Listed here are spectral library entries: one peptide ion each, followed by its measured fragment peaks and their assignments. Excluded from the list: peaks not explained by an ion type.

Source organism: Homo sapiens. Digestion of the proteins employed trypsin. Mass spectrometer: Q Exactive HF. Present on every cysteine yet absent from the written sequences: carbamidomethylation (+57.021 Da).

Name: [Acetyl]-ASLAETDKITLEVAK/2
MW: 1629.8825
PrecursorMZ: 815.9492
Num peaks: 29
129.102 78 y1-H2O
130.086 24 y1-NH3
147.113 46 y1
173.092 15 a2
183.076 65 b2-H2O
200.138 11 y2-H2O
201.087 68 b2
201.121 9 y2-NH3
218.149 71 y2
272.159 6 int. SLA
296.160 100 b3-H2O
314.171 45 b3
317.218 32 y3
367.196 7 b4-H2O
385.206 36 b4
446.260 23 y4
559.332 12 y10²⁺
614.842 7 y11-H2O²⁺
623.842 10 y11²⁺
659.361 26 y12²⁺
660.390 29 y6
759.411 9 y14²⁺
773.472 27 y7
806.940 40 parent-H2O²⁺
971.507 8 b9
1016.589 31 y9
1117.653 43 y10
1246.684 28 y11
1317.715 38 y12
Confidence: 90%

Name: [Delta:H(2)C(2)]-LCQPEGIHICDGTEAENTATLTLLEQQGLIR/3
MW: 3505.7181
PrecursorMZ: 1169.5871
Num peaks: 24
175.119 37 y1
215.140 8 int. TL
216.098 10 int. NT
272.141 30 a2
284.124 100 int. PEG
288.203 22 y2
300.138 49 b2
397.208 20 int. PEGI
428.196 59 b3
458.309 42 y4
586.366 24 y5
714.430 41 y6
818.863 18 b14²⁺
843.469 72 y7
918.895 10 b16²⁺
919.390 20 b16²⁺ 13C
956.555 78 y8
1017.434 18 b18-H2O²⁺
1017.939 38 b18-NH3²⁺
1069.639 46 y9
1283.757 22 y11
1384.838 38 y12
1455.846 20 y13
1836.763 7 b16
Confidence: 90%